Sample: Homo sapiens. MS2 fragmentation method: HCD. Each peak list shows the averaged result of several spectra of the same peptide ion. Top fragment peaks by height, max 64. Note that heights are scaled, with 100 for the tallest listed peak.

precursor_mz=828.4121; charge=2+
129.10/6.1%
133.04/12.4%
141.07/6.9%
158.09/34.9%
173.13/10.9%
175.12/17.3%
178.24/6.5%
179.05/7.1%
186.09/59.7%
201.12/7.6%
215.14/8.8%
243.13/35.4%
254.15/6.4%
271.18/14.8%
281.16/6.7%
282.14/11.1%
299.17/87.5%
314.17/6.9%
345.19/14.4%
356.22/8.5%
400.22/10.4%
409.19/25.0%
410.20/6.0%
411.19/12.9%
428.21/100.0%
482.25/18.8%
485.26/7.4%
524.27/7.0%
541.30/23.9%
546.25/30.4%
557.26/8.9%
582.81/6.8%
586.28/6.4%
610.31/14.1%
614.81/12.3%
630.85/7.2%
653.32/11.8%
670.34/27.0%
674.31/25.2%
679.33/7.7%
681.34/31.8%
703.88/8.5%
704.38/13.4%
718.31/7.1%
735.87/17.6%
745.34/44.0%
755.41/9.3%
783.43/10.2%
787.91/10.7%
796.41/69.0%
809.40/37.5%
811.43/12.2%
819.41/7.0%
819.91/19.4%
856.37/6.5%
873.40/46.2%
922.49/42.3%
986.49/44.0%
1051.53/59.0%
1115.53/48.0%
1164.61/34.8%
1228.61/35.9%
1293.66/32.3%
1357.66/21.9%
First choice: NALEIELQAQHSM[+15.9949]R
Posterior probability: 99%
Competing matches: none
Theoretical neutral mass: 1654.8097 Da | Bonds covered: 11 of 13 | Order taken from the database: N1-A2, S12-M13
Peak assignments:
m/z 428.21: b4+
m/z 299.17: b3+
m/z 796.41: prec-CH4SO++
m/z 186.09: b2+
m/z 1051.53: y9-CH4SO+
m/z 1115.53: y9+
m/z 873.40: y7+
m/z 986.49: y8+
m/z 745.34: y6+
m/z 922.49: y8-CH4SO+
m/z 809.40: y7-CH4SO+
m/z 1228.61: y10+
m/z 243.13: internal LE
m/z 158.09: a2+
m/z 1164.61: y10-CH4SO+
m/z 1293.66: y11-CH4SO+
m/z 681.34: y6-CH4SO+
m/z 546.25: y4+
m/z 670.34: b6+
m/z 674.31: y5+
m/z 409.19: y3+
m/z 541.30: b5+
m/z 1357.66: y11+
m/z 819.91: prec-NH3++
m/z 482.25: y4-CH4SO+
m/z 735.87: y12++
m/z 175.12: y1+
m/z 271.18: a3+
m/z 345.19: y3-CH4SO+
m/z 610.31: y5-CH4SO+
m/z 704.38: y12-CH4SO++ isotope
m/z 411.19: b4-NH3+
m/z 614.81: y10++
m/z 653.32: b6-NH3+
m/z 282.14: b3-NH3+
m/z 400.22: a4+
m/z 783.43: b7+
m/z 215.14: internal LE-CO
m/z 356.22: internal LEI
m/z 703.88: y12-CH4SO++
m/z 679.33: y11++
m/z 485.26: internal LEIE
m/z 819.41: prec-H2O++
m/z 524.27: b5-NH3+
m/z 314.17: internal ALE
m/z 582.81: y10-CH4SO++
m/z 281.16: b3-H2O+
m/z 856.37: y7-NH3+
m/z 410.20: b4-H2O+